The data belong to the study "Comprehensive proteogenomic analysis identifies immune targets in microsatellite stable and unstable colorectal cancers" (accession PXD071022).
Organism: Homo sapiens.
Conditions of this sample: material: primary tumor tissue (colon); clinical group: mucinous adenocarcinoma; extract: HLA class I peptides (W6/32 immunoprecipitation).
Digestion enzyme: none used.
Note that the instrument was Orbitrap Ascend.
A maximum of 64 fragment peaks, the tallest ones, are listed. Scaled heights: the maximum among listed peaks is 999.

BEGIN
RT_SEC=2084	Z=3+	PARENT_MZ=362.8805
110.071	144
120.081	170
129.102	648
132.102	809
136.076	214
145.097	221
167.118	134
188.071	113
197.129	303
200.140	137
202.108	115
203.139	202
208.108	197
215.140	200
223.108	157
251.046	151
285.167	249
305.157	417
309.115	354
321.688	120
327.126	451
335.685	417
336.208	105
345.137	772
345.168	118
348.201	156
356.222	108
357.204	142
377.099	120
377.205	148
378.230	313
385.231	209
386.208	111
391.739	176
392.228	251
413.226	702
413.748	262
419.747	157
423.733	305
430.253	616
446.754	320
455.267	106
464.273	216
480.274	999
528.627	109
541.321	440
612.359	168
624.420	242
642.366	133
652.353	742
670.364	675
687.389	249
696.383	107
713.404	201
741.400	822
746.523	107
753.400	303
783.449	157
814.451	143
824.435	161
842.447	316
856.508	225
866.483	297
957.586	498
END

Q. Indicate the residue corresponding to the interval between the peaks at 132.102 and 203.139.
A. Observed difference: 71.037. Matching residue: alanine (A). Residue mass: 71.037.

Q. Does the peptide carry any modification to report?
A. No, none to report.

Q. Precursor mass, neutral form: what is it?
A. 1085.620 Da, where the mass equals 3 times (m/z − 1.00728).

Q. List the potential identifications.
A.
1. RQQKEITAL: 0.99

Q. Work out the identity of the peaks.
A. {"y(1)": 132.102, "y(2)": 203.139, "b(2)": 285.167, "b(3)": 413.226, "b(4)": 541.321, "b(5)": 670.364, "b(5)++": 335.685, "b(6)": 783.449, "b(6)++": 392.228, "b(5)-H2O": 652.353, "b(7)-H2O": 866.483, "a(3)": 385.231, "a(5)": 642.366, "p-NH3+++": 357.204}

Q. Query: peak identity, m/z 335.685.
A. m/z 335.685 is identified as b(5)++, representing the first 5 residues (RQQKE), charge 2+.

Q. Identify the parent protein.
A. Butyrophilin subfamily 3 member A2 (BTN3A2, P78410), residues 272 to 280.

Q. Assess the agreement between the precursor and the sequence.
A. Theory gives m/z 362.8804; the error is then +0.3 ppm.